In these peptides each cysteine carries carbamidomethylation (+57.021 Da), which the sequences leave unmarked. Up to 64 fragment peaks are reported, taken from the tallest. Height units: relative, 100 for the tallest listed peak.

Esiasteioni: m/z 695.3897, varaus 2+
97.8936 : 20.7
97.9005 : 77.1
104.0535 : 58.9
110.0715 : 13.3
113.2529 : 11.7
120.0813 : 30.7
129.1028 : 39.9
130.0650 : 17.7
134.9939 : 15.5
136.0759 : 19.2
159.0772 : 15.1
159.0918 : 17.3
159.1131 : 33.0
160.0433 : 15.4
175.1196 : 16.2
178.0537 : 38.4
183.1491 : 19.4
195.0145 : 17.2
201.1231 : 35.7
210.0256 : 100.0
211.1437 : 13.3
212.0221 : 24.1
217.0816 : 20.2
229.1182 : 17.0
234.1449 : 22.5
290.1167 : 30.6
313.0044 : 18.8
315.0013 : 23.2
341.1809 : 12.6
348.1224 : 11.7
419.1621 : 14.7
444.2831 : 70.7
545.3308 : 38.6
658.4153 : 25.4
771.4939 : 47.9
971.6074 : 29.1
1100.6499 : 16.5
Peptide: TGMESLLITPISK
Reliability: near certain
Alternatives: -
Modifications: none | Chemical formula: C61H108N14O20S | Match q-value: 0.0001 | Precursor neutral mass: 1388.765 Da
Labelled peaks:
- 444.2831: y4
- 104.0535: immonium M
- 771.4939: y7
- 129.1028: y1-H2O
- 545.3308: y5
- 290.1167: b3
- 971.6074: y9
- 658.4153: y6
- 234.1449: y2
- 1100.6499: y10
- 159.0772: b2
- 419.1621: b4
- 348.1224: internal MES

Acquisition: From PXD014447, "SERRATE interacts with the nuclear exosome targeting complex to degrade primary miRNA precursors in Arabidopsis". The sample comes from Arabidopsis thaliana. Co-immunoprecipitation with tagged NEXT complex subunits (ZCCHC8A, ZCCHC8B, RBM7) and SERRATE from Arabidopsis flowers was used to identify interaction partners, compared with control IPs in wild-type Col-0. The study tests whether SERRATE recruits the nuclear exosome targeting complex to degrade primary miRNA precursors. The peptides come from proteins digested with trypsin. Tandem mass spectra were obtained on Q Exactive.